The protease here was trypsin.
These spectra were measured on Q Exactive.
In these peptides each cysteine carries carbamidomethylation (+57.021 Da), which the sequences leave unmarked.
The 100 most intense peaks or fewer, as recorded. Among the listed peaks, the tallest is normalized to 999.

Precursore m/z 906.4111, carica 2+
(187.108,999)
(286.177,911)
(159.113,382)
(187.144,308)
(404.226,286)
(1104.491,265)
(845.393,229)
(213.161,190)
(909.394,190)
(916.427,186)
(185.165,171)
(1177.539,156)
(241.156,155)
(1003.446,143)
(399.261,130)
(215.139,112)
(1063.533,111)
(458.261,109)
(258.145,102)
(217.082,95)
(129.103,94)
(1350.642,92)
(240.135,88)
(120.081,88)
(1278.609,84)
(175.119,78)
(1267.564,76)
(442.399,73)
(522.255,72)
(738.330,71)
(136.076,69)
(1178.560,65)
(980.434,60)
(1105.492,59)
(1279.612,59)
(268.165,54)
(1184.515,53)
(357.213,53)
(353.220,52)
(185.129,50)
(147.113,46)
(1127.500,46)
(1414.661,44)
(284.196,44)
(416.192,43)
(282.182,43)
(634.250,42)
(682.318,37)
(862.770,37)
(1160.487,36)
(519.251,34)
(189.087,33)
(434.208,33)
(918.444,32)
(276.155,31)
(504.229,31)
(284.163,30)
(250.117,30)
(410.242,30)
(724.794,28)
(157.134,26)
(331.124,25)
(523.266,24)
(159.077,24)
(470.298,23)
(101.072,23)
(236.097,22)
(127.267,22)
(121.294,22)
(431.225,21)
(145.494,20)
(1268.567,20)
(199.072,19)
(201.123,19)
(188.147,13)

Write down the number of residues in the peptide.
16 residues.

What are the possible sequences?
TLSENYTSAYYDTGAR
Est. probability: 0.99
Alternative assignments: none close

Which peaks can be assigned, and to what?
175.119 y1+, 404.226 y4+, 519.251 y5+, 682.318 y6+, 845.393 y7+, 916.427 y8+, 1003.446 y9+, 1104.491 y10+, 1267.564 y11+, 215.139 b2+, 284.163 b3-H2O+, 187.144 a2+, 331.124 SEN internal, 136.076 immonium Y, 188.147 a2+ isotope, 1105.492 y10+ isotope, 1268.567 y11+ isotope
Probable second peptide in the scan: SVVIATGGFAGNSEM[+15.9949]VEK [z=2] - 147.113 y1+, 187.108 b2+, 276.155 y2+, 286.177 b3+, 399.261 b4+, 470.298 b5+, 738.330 y6+, 909.394 y8+, 980.434 y9+, 1127.500 y10+